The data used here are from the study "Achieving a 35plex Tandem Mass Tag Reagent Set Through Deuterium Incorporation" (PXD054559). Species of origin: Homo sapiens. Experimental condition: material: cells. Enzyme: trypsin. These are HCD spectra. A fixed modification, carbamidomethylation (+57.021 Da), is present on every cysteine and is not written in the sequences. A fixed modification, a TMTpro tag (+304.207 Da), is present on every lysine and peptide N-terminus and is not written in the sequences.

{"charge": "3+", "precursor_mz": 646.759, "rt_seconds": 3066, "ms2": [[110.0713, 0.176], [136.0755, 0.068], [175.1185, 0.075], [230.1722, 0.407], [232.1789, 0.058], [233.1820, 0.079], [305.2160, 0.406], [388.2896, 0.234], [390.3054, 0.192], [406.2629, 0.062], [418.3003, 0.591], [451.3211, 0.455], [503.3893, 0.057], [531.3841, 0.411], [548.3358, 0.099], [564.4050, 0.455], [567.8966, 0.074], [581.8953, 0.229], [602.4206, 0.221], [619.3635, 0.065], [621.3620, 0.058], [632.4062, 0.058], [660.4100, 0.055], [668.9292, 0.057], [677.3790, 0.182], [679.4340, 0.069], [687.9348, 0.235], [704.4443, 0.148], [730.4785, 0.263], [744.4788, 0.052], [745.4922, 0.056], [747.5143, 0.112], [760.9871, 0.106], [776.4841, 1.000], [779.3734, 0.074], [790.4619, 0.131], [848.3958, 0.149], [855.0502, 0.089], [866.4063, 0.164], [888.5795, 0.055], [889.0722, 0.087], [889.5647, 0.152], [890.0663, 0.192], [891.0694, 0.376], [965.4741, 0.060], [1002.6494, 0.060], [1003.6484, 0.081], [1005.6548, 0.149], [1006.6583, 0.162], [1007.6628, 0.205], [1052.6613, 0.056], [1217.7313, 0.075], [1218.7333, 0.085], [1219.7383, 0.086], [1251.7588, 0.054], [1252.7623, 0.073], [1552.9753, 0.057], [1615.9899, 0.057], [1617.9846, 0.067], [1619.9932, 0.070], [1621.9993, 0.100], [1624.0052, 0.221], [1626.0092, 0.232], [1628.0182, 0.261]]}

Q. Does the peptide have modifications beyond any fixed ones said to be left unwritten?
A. No, none.

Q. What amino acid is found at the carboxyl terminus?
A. That is lysine (K).

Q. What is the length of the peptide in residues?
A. 9 amino acid residues.

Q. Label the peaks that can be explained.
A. {"451.3211": "y1 +K", "564.4050": "y2 +L", "679.4340": "y3 +D", "776.4841": "y4 +P", "668.9292": "y6^2 +QK", "704.4443": "y7^2 +A", "760.9871": "y8^2 +I", "418.3003": "b1 +L", "531.3841": "b2 +I", "602.4206": "b3 +A", "730.4785": "b4 +Q", "581.8953": "b5^2 +K", "687.9348": "b7^2 +PD", "744.4788": "b8^2 +L", "660.4100": "y6-NH3^2", "390.3054": "a1", "503.3893": "a2", "632.4062": "int AQK", "745.4922": "int IAQK", "305.2160": "intact tag"}

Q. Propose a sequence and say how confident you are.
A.
  LIAQKPDLK [99%]

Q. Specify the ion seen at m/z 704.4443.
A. It is y7^2 at m/z 704.4443: the last 7 residues (AQKPDLK), charge 2+.

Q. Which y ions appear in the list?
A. y1, y2, y3, y4, y6, y7 and y8.

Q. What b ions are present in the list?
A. b1, b2, b3, b4, b5, b7 and b8.

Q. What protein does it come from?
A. N6-Methyl-AMP deaminase (MAPDA, Q6DHV7), residues 39 to 47.